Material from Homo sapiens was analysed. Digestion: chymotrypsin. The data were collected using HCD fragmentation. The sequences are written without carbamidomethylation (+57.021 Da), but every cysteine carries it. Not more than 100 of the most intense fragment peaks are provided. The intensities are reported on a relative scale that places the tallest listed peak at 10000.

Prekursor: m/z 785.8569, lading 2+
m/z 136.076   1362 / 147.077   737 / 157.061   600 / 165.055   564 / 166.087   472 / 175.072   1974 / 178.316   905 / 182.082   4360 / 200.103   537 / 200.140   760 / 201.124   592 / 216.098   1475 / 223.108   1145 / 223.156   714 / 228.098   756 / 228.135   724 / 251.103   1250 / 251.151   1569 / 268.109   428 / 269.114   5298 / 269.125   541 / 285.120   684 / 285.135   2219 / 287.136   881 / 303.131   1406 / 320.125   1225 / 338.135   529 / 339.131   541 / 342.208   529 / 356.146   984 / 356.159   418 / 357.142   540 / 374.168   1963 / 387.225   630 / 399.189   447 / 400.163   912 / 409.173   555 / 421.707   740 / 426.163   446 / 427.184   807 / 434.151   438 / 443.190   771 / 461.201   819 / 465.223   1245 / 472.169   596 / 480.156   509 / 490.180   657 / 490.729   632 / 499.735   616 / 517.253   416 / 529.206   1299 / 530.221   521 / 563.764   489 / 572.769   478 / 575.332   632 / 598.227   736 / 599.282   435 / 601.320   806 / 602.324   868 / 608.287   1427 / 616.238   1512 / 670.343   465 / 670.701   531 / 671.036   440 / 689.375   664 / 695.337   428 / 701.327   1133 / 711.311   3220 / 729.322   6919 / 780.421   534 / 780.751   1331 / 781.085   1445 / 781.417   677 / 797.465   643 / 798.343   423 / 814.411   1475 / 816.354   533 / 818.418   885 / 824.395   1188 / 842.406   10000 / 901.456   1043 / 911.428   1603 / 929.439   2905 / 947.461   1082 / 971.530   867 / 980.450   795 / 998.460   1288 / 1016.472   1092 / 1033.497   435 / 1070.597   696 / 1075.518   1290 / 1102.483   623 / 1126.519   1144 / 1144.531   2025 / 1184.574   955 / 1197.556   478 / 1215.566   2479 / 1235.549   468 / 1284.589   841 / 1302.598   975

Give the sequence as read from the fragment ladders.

Precursor: m/z 785.8569; charge: 2+; neutral mass: 1569.699 Da.

Reading the y ions from the C-terminus, with water plus a proton (19.018) as the start:
y1 182.082: +163.064 = Y
y2 269.114: +87.032 = S
y3 356.146: +87.032 = S
y4 427.184: +71.038 = A
From the final y ion to the full peptide (MH+): 1143.52 = residues not identified by this step

b ladder, starting at 1.007 for a proton, read from the N-terminus:
b2 285.135: +284.128 = a gap that may be F + H (this step gives no order)
b3 400.163: +115.028 = perhaps D
b4 529.206: +129.043 = E
b5 616.238: +87.032 = S
b6 729.322: +113.084 = L/I
b7 842.406: +113.084 = L/I
b8 929.439: +87.033 = S
b9 1016.472: +87.033 = S
b10 1144.531: +128.059 = Q
b11 1215.566: +71.035 = A
b12 1302.598: +87.032 = S
From the final b ion to the full peptide (MH+, water subtracted): 250.10 = a gap that may be S + Y (this step gives no order)

Result: <gap 284.128><gap 115.028>ESLLSSQASSY, incomplete where a mass is shown. Leu and Ile weigh the same, so both are written L.

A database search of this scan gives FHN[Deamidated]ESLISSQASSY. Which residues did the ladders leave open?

- FH: calculated 284.127, observed 284.128
- N[Deamidated]: calculated 115.027, observed 115.028
Its calculated mass is 1569.695 Da, and the precursor gives 1569.699.

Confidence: very strong
Assigned peaks: 182.082 = y1, 269.114 = y2, 356.146 = y3, 427.184 = y4, 285.135 = b2, 400.163 = b3, 529.206 = b4, 616.238 = b5, 729.322 = b6, 842.406 = b7, 421.707 = b7++, 929.439 = b8, 465.223 = b8++, 1016.472 = b9, 1144.531 = b10, 572.769 = b10++, 1215.566 = b11, 608.287 = b11++, 1302.598 = b12, 251.103 = y2-H2O, 338.135 = y3-H2O, 409.173 = y4-H2O, 598.227 = b5-H2O, 711.311 = b6-H2O, 824.395 = b7-H2O, 911.428 = b8-H2O, 998.460 = b9-H2O, 499.735 = b9-H2O++, 1126.519 = b10-H2O, 563.764 = b10-H2O++, 1197.556 = b11-H2O, 599.282 = b11-H2O++, 1284.589 = b12-H2O, 701.327 = a6, 814.411 = a7, 147.077 = internal SS-CO, 157.061 = internal SS-H2O, 175.072 = internal SS, 200.103 = internal QA, 201.124 = internal SL, 216.098 = internal SQ, 269.125 = internal SQA-H2O, 285.120 = internal SSQ-H2O, 287.136 = internal SQA, 303.131 = internal SSQ, 374.168 = internal SSQA, 136.076 = Imm-Y